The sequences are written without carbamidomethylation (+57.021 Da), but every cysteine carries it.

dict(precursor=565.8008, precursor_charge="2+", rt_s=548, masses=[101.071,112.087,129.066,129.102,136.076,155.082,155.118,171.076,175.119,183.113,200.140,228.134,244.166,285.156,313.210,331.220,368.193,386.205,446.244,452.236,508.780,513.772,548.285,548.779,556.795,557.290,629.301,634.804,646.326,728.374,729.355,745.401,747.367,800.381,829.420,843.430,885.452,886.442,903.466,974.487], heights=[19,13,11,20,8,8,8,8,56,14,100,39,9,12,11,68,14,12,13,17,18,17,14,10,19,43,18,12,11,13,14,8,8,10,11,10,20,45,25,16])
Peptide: NLGTVAEDRR (almost certain, 99%)
Modifications: none | Formula: C45H79N17O17 | Error: +2.7 ppm | Explained intensity: 74% | Bonds covered: 8 of 9
Fragment ions: R-NH3 immonium 112.087, y1 175.119, a2 200.140, b2 228.134, b3 285.156, y2-H2O 313.210, y2 331.220, b4-H2O 368.193, b4 386.205, y3 446.244, y8++ 452.236, y9++ 508.780, precursor-H2O++ 556.795, precursor-NH3++ 557.290, y5-NH3 629.301, y5 646.326, y6-NH3 728.374, y6 745.401, b8 800.381, y7-NH3 829.420, y8-H2O 885.452, y8-NH3 886.442, y8 903.466

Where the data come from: Cleaved with trypsin. MS instrument: Orbitrap Exploris 480.